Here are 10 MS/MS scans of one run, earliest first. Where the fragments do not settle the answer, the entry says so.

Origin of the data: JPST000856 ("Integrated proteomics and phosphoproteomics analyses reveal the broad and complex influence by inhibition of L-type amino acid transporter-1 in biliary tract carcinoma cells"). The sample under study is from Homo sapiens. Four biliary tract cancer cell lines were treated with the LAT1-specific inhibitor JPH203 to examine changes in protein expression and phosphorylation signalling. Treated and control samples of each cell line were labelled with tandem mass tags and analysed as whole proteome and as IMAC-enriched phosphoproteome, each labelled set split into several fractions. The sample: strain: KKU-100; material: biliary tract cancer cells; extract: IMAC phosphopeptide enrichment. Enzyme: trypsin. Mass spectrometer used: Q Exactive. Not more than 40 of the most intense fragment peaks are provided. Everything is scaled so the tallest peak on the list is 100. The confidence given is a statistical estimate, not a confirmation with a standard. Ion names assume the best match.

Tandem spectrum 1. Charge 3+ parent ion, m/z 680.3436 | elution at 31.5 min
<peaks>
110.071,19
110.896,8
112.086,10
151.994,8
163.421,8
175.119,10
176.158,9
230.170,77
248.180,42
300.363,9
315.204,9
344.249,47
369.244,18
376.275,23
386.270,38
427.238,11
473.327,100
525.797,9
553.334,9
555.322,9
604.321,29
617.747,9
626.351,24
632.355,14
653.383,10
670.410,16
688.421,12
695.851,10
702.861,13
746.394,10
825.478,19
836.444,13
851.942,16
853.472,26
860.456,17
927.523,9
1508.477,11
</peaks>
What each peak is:
imm. R-17	112.09
whole tag	230.17
y1	376.28
b1	386.27
b6^2	427.24
y2	473.33
y4-98	670.41
a6	825.48
b6-17	836.44
b6	853.47
Match: [TMT6plex]-RPSPGEM[Oxidation]RDQS[Phospho]PK[TMT6plex] - 90%
Calculated mass: 2038.0073 Da; Observed mass: 2038.009 Da; Order not fixed by the main ion series: P2-E6, M7-S11

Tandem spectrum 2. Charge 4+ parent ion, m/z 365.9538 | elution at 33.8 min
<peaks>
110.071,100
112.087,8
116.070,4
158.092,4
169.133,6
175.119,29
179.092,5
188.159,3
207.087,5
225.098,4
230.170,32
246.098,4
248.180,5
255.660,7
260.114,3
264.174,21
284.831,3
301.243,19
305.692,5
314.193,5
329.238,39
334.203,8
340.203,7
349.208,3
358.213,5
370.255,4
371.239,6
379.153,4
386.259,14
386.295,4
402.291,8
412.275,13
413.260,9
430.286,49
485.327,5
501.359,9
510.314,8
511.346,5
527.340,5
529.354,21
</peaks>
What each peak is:
imm. H	110.07
imm. R-17	112.09
y1-17	158.09
y1	175.12
internal-HS-18	207.09
internal-HS	225.10
whole tag	230.17
y4-17^2	255.66
y4^2	264.17
a1	301.24
y5-98^2	305.69
y2-17	314.19
b1	329.24
y6-98^2	349.21
a2	402.29
b2-18	412.28
y3-17	413.26
b2	430.29
a3	501.36
y4-17	510.31
b3-18	511.35
y4	527.34
b3	529.35
Match: [TMT6plex]-VTVHST[Phospho]PVRR - 70%; else [TMT6plex]-VT[Phospho]VHSTPVRR - 20%; else [TMT6plex]-VTVHS[Phospho]TPVRR - 10%
The doubt is over which residue is modified.
Observed mass: 1459.786 Da

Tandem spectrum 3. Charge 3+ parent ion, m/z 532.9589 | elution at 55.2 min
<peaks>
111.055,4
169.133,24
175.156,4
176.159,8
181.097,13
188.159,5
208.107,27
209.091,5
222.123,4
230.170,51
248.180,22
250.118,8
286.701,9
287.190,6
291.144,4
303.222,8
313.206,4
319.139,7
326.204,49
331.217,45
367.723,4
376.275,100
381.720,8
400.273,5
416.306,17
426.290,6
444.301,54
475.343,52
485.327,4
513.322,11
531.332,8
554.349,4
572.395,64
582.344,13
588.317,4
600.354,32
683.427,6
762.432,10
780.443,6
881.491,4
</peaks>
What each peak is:
whole tag	230.17
y3^2	286.70
a1	303.22
b1	331.22
y1	376.28
a2	416.31
b2-18	426.29
b2	444.30
y2	475.34
b3-18	513.32
b3	531.33
y3	572.40
b4-98	600.35
y4-18	683.43
Match: [TMT6plex]-TLSS[Phospho]PTEPVK[TMT6plex] - 95%
Calculated mass: 1595.8577 Da; Observed mass: 1595.855 Da; Order not fixed by the main ion series: S4-E7

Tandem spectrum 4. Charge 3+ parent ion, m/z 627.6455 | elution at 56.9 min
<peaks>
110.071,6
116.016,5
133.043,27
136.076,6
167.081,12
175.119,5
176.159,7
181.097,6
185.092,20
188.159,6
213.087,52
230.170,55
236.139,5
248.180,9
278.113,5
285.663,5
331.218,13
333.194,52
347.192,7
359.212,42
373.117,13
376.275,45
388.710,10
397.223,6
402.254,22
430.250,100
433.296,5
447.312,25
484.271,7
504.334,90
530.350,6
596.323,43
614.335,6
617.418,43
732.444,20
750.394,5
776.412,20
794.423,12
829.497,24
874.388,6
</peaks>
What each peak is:
imm. C(cam)	133.04
internal-PD-28	185.09
internal-PD	213.09
whole tag	230.17
a1	331.22
b1	359.21
internal-C[Carbamidomethyl]PD	373.12
y1	376.28
a2	402.25
b2	430.25
y2	447.31
y3	504.33
b4-98	596.32
y4	617.42
y5	732.44
b6-98	794.42
y6	829.50
b6-18	874.39
Match: [TMT6plex]-EAPS[Phospho]PTC[Carbamidomethyl]PDLGAK[TMT6plex] - 90%; else [TMT6plex]-EAPSPT[Phospho]C[Carbamidomethyl]PDLGAK[TMT6plex] - 10%
The doubt is over which residue is modified.
Calculated mass: 1879.9157 Da; Observed mass: 1879.915 Da; Order not fixed by the main ion series: P3-C7

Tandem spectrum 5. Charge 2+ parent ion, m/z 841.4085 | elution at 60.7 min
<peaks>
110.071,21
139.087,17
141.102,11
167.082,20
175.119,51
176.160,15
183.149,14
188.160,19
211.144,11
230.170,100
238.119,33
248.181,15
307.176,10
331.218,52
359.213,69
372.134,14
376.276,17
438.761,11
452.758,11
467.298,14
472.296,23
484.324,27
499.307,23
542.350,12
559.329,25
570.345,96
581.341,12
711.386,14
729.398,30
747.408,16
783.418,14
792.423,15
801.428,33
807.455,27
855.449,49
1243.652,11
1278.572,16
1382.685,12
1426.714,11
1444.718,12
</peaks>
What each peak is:
y1	175.12
whole tag	230.17
a1	331.22
b1	359.21
internal-PC[Carbamidomethyl]N	372.13
y4-17	467.30
b2	472.30
y4	484.32
b3	559.33
y5-17	581.34
b5-98	729.40
parent-98^2	792.42
y7	855.45
Match: [TMT6plex]-ELSTS[Phospho]PC[Carbamidomethyl]NPIVR - 75%; else [TMT6plex]-ELST[Phospho]SPC[Carbamidomethyl]NPIVR - 15%
The doubt is over which residue is modified.
Observed mass: 1680.802 Da

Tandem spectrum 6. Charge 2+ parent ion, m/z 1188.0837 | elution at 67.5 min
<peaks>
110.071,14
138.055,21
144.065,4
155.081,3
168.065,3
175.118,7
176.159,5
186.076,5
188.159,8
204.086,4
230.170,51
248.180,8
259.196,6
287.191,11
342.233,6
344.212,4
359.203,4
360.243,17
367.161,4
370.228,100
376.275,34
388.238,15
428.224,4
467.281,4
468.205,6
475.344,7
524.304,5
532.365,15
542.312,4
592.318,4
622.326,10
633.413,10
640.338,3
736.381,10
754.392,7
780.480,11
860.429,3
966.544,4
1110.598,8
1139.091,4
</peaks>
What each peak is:
internal-PG	155.08
whole tag	230.17
a1	259.20
b1	287.19
internal-PGPD	367.16
b2-98	370.23
y1	376.28
b3-98	467.28
b2	468.21
y2	475.34
b4-98	524.30
y3	532.37
y4	633.41
b6-98	736.38
y5	780.48
y7	966.54
y9	1110.60
parent-98^2	1139.09
Match: [TMT6plex]-GT[Phospho]PGPDSSGSLGSGEFTGVK[TMT6plex] - 35%; else [TMT6plex]-GTPGPDS[Phospho]SGSLGSGEFTGVK[TMT6plex] - 30%; else [TMT6plex]-GTPGPDSS[Phospho]GSLGSGEFTGVK[TMT6plex] - 20%; else [TMT6plex]-GTPGPDSSGS[Phospho]LGSGEFTGVK[TMT6plex] - 10%
The doubt is over which residue is modified.
Observed mass: 2374.153 Da

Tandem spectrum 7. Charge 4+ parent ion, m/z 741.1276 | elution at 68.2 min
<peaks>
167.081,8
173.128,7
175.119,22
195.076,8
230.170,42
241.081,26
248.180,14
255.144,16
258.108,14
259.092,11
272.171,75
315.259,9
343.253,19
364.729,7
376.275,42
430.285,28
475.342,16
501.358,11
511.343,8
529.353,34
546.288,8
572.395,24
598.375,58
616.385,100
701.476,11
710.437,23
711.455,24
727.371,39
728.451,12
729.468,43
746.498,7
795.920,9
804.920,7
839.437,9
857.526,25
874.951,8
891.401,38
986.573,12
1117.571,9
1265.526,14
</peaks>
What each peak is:
y1	175.12
whole tag	230.17
internal-EE-18	241.08
y2-17	255.14
internal-QE	258.11
internal-EE	259.09
y2	272.17
a1	315.26
b1	343.25
b2	430.29
a3	501.36
b3-18	511.34
b3	529.35
b4-18	598.38
b4	616.39
a5	701.48
b5-18	711.46
y6	727.37
b5	729.47
y16-98^2	795.92
y17-98^2	839.44
b6	857.53
y18-98^2	874.95
b7	986.57
Match: [TMT6plex]-ISVSLQEEASGGSLAAPART[Phospho]PTQEPR - 65%; else [TMT6plex]-ISVSLQEEAS[Phospho]GGSLAAPARTPTQEPR - 20%; else [TMT6plex]-ISVSLQEEASGGS[Phospho]LAAPARTPTQEPR - 15%
The doubt is over which residue is modified.
Observed mass: 2960.481 Da

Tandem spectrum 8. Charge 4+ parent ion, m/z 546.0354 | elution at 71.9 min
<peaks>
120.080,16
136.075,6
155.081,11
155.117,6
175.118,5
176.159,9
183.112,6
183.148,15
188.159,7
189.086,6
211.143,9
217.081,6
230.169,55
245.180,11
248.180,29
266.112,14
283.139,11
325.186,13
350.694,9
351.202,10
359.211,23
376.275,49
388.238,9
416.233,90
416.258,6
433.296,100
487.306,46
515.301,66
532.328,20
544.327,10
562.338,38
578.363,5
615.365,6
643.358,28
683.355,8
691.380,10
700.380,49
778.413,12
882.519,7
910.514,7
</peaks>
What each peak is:
internal-GP	155.08
internal-PL-28	183.15
internal-SE-28	189.09
internal-PL	211.14
internal-SE	217.08
whole tag	230.17
internal-QGP	283.14
internal-PLN	325.19
b1	359.21
y1	376.28
a2	388.24
b2	416.23
y2	433.30
a3	487.31
b3	515.30
y3-18	544.33
y3	562.34
a4	615.37
b4	643.36
b5-17	683.36
y4	691.38
b5	700.38
y5	778.41
a7	882.52
b7	910.51
Match: [TMT6plex]-EGVQGPLNVS[Phospho]LSEEGK[TMT6plex] - 90%; else [TMT6plex]-EGVQGPLNVSLS[Phospho]EEGK[TMT6plex] - 10%
The doubt is over which residue is modified.
Calculated mass: 2180.1132 Da; Observed mass: 2180.112 Da; Order not fixed by the main ion series: P6-L7, N8-L11

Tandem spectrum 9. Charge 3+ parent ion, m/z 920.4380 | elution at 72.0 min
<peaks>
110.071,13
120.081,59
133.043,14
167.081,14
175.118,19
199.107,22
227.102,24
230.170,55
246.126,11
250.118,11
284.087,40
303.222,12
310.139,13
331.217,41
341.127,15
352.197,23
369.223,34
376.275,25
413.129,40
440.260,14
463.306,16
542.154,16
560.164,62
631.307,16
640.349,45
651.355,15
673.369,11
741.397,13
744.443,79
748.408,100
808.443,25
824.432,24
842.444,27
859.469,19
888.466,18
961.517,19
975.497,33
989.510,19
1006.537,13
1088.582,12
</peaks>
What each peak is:
imm. F	120.08
imm. C(cam)	133.04
y1	175.12
internal-PT	199.11
internal-PE	227.10
whole tag	230.17
a1	303.22
internal-PPD	310.14
b1	331.22
y3-17	352.20
y3	369.22
y4	440.26
b4	640.35
y6	651.36
b5	741.40
y7	748.41
b6-18	824.43
b6	842.44
y9-98	888.47
a7	961.52
y10-98	975.50
b7	989.51
y11-98	1088.58
Match: [TMT6plex]-TPPDTTFPEPTC[Carbamidomethyl]LSAS[Phospho]PPNAPPR - 95%
Calculated mass: 2758.2876 Da; Observed mass: 2758.292 Da; Order not fixed by the main ion series: P2-D4, P8-S16, P18-N19

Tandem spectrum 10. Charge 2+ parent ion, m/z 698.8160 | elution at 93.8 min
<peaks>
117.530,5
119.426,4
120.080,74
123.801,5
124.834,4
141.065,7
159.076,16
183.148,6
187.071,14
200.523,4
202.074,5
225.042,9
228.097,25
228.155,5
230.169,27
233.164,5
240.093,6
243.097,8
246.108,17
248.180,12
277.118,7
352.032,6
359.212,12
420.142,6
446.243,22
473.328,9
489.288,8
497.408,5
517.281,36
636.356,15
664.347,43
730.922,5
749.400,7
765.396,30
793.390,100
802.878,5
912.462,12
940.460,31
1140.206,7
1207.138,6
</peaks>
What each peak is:
imm. F	120.08
y2-18	159.08
whole tag	230.17
y3-98	246.11
internal-FE	277.12
b1	359.21
b2	446.24
a3	489.29
b3	517.28
a4	636.36
b4	664.35
a5	765.40
b5	793.39
a6	912.46
b6	940.46
Match: [TMT6plex]-ESAFEFLS[Phospho]SA - 50%; else [TMT6plex]-ESAFEFLSS[Phospho]A - 50%
The doubt is over which residue is modified.
Observed mass: 1395.617 Da